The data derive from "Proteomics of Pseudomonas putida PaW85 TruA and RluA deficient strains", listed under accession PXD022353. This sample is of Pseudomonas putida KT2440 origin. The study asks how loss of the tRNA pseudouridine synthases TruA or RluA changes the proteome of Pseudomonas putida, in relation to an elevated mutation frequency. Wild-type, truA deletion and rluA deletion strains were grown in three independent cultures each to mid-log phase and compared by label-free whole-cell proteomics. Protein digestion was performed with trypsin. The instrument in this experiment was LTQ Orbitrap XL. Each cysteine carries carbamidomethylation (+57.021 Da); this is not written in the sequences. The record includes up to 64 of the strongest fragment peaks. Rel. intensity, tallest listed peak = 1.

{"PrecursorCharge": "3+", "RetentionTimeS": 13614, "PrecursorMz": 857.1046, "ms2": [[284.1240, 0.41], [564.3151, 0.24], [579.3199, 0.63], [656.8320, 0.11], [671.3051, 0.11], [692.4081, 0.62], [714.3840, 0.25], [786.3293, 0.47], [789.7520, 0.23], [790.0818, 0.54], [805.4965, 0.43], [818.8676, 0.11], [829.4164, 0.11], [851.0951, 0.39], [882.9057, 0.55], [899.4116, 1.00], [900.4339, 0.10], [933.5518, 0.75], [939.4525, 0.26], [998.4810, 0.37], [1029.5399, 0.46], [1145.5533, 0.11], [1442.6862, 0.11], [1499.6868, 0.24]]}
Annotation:
y5 579.32
y6 692.41
y7 805.50
y8 933.55
y10++ 564.32
y22+++ 789.75
b14 1442.69
b15 1499.69
b16++ 818.87
b17++ 882.91
b18++ 939.45
precursor-H2O+++ 851.10
y22+++ M+1 790.08
Top hit: SDLDALRDAIAEGDGHQLLGVFTR
Match probability: 0.90
Mods: none
Formula: C110H177N33O38
Calculated monoisotopic mass: 2568.2932 Da
Error: -0.5 ppm
Matched intensity: 59%
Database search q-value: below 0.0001
Source protein: 3-phosphoshikimate 1-carboxyvinyltransferase (aroA, Q88M05)
Residues: 263-286
Organism: Pseudomonas putida
Observed mass: 2568.292 Da